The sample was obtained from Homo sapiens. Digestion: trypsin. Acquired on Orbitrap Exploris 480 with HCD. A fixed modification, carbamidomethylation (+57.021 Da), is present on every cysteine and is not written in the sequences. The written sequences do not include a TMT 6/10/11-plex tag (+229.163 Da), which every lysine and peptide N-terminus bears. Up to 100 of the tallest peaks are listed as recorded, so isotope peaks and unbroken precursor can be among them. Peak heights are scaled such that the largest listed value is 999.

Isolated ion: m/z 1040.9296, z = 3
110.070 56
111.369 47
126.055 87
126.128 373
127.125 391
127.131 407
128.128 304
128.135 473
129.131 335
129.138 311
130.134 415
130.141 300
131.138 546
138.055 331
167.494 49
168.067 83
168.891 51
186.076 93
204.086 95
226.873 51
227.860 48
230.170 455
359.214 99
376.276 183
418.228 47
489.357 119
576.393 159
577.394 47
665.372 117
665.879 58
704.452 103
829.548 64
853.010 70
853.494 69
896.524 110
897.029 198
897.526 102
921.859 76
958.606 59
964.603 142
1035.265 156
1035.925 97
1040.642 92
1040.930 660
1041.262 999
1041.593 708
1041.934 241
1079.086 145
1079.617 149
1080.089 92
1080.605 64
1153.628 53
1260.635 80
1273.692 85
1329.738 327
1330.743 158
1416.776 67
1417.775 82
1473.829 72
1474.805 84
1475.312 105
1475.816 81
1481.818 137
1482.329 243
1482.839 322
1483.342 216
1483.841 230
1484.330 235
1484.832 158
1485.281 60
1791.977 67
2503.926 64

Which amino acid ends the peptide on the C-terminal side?
K = lysine.

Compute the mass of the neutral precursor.
3119.767 Da = 3 × (m/z − 1.00728).

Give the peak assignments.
[(376.276, "y1 +K"), (489.357, "y2 +L"), (576.393, "y3 +S"), (704.452, "y4 +Q"), (964.603, "y6 +FL"), (1079.617, "y7 +D"), (853.010, "y11^2"), (896.524, "y12^2 +S"), (359.214, "b1 +E"), (829.548, "b3 +LK"), (958.606, "b4 +E"), (1329.738, "b7 +QQD"), (665.372, "b7^2"), (1416.776, "b8 +S"), (1079.086, "b13^2"), (1035.265, "precursor-NH3^3"), (1040.930, "precursor^3"), (230.170, "tag ion"), (126.128, "reporter"), (127.125, "reporter"), (127.131, "reporter"), (128.128, "reporter"), (128.135, "reporter"), (129.131, "reporter"), (129.138, "reporter"), (130.134, "reporter"), (130.141, "reporter"), (131.138, "reporter"), (577.394, "y3 iso1"), (665.879, "b7^2 iso1"), (897.029, "y12^2 iso1"), (897.526, "y12^2 iso2"), (1041.262, "precursor^3 iso1"), (1041.593, "precursor^3 iso2"), (1041.934, "precursor^3 iso3"), (1330.743, "b7 iso1"), (1417.775, "b8 iso1")]

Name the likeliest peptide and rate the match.
ELKEQQDSPGNKDFLQSLK
Estimated confidence: 99%

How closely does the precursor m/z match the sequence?
Computed m/z 1040.9285, giving +1.0 ppm error.

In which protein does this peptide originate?
Alpha-2-antiplasmin (SERPINF2, P08697), residues 443 to 461.

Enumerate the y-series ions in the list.
y1, y2, y3, y4, y6, y7, y11 and y12.